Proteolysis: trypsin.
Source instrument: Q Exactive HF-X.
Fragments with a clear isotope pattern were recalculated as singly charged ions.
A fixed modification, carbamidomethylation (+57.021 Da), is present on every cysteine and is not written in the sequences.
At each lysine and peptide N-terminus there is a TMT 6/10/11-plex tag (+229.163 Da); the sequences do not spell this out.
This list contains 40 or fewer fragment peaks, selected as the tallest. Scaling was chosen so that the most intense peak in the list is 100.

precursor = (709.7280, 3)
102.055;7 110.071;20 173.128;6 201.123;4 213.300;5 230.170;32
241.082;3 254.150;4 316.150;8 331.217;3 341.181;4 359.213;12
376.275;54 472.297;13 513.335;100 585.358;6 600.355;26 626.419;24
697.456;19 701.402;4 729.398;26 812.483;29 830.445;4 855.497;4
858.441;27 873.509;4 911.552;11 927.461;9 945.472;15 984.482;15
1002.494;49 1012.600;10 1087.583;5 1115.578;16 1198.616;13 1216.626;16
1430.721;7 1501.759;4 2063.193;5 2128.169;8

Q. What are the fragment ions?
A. 102.055 [imm E] | 110.071 [imm H] | 173.128 [internal-TV-CO] | 201.123 [internal-TV] | 230.170 [whole tag] | 316.150 [internal-TVD] | 331.217 [a1] | 359.213 [b1] | 376.275 [y1] | 472.297 [b2] | 513.335 [y2] | 600.355 [b3] | 626.419 [y3] | 697.456 [y4] | 701.402 [a4] | 729.398 [b4] | 812.483 [y5] | 830.445 [a5] | 858.441 [b5] | 911.552 [y6] | 927.461 [b6-H2O] | 945.472 [b6] | 984.482 [b7-H2O] | 1002.494 [b7] | 1012.600 [y7] | 1087.583 [a8] | 1115.578 [b8] | 1198.616 [b9-H2O] | 1216.626 [b9] | 1430.721 [b11] | 1501.759 [b12]

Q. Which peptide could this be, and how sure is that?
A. ELQEESGLTVDALHK 0.99

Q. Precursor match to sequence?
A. The computed m/z is 709.7281; the error is therefore -0.2 ppm.

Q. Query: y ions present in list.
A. y1, y2, y3, y4, y5, y6 and y7.

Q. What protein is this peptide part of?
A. Oxidized purine nucleoside triphosphate hydrolase (NUDT1, P36639), residues 52 to 66.